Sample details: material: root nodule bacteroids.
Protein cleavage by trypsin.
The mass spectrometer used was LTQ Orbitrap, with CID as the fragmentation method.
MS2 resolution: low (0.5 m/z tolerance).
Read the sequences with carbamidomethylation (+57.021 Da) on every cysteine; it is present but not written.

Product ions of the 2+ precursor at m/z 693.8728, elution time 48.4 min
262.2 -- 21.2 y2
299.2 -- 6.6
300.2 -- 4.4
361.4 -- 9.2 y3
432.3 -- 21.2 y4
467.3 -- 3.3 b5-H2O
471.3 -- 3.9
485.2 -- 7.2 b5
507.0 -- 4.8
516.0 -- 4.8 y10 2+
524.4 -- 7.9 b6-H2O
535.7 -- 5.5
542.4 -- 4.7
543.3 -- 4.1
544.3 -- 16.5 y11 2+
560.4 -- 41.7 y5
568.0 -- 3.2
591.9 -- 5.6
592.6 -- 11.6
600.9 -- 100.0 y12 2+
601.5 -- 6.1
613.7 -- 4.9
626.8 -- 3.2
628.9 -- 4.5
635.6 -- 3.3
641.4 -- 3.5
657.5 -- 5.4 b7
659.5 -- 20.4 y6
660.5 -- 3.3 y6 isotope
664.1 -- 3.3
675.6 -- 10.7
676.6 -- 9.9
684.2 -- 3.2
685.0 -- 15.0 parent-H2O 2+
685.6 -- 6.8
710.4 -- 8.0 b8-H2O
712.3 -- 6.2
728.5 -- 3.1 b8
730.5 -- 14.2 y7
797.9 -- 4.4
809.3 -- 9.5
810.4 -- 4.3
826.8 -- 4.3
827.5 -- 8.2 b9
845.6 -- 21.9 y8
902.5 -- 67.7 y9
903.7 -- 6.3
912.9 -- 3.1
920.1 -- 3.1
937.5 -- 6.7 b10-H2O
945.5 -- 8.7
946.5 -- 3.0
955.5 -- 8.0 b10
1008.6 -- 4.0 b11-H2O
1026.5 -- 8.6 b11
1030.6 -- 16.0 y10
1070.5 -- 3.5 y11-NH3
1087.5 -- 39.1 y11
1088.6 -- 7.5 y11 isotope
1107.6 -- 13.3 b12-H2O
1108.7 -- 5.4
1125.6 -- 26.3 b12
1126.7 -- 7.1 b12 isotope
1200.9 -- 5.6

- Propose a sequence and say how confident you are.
  SVIGQGDAVQAVSR
Probability correct: 0.99
Runners-up: none

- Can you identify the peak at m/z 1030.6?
  The peak at m/z 1030.6 is y10: the last 10 residues (QGDAVQAVSR), charge 1+.

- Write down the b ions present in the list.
  b5, b7, b8, b9, b10, b11 and b12.

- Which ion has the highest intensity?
  Identity of m/z 600.9: y12 2+ - the last 12 residues (IGQGDAVQAVSR), charge 2+.